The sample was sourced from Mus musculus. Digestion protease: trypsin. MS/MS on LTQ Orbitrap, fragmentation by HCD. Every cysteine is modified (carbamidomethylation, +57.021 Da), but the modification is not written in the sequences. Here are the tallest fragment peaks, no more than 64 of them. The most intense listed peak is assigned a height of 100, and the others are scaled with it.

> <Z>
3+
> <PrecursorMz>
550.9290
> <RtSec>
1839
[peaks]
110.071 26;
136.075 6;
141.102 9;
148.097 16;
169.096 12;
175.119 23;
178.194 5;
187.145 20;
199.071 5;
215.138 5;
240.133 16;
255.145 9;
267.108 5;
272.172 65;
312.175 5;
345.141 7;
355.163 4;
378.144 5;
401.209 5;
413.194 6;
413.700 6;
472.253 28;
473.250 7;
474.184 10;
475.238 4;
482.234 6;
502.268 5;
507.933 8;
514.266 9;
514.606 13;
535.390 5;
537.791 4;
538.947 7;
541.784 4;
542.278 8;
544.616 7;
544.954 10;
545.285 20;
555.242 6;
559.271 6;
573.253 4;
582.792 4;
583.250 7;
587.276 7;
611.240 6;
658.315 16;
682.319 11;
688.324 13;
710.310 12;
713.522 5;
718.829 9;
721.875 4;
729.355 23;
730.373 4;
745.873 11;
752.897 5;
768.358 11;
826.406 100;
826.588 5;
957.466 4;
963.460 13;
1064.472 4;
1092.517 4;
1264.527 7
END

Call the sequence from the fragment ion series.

With m/z 550.9290 and charge 3+, the precursor has a neutral mass of 1649.765 Da.

For the y series, read from the C-terminus and start from water plus a proton (19.018):
y1 175.119: +156.101 = R
y2 272.172: +97.053 = P
y3 401.209: +129.037 = E
y4 472.253: +71.044 = A
y5 587.276: +115.023 = D
y6 658.315: +71.039 = A
y7 729.355: +71.040 = A
y8 826.406: +97.051 = P
y9 963.460: +137.054 = H
y10 1092.517: +129.057 = E
Last y -> MH+ (whole peptide): 558.26 = a stretch that the mass alone does not identify

Stepping through the b ions from the N-terminus, beginning from a proton (1.007):
b2 215.138: +214.131 = possibly L/I + T
b ion 559.271: +344.133 = a stretch that the mass alone does not identify
b ion 688.324: +129.053 = E

Partial sequence: [214.131][344.133]EHPAADAEPR.

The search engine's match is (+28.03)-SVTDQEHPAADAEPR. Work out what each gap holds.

(+28.03)-SV accounts for the 214.131 gap (calc. 214.132).
TDQ accounts for the 344.133 gap (calc. 344.133).
The peptide's calculated mass is 1649.765 Da.

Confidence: 0.90
Explained peaks: y1 = 175.119; y2 = 272.172; y3 = 401.209; y4 = 472.253; y5 = 587.276; y6 = 658.315; y7 = 729.355; y8 = 826.406; y8^2 = 413.700; y9 = 963.460; y9^2 = 482.234; y10 = 1092.517; y13^2 = 718.829; y14^2 = 768.358; b2 = 215.138; b5 = 559.271; b6 = 688.324; b7^2 = 413.194; y2-NH3 = 255.145; y13-NH3^2 = 710.310; a2 = 187.145; int. PA-CO = 141.102; int. PA = 169.096; int. PAA = 240.133; int. EH = 267.108; int. TDQ = 345.141; int. PAAD = 355.163; int. TDQE = 474.184; int. PAADAE = 555.242; immonium H = 110.071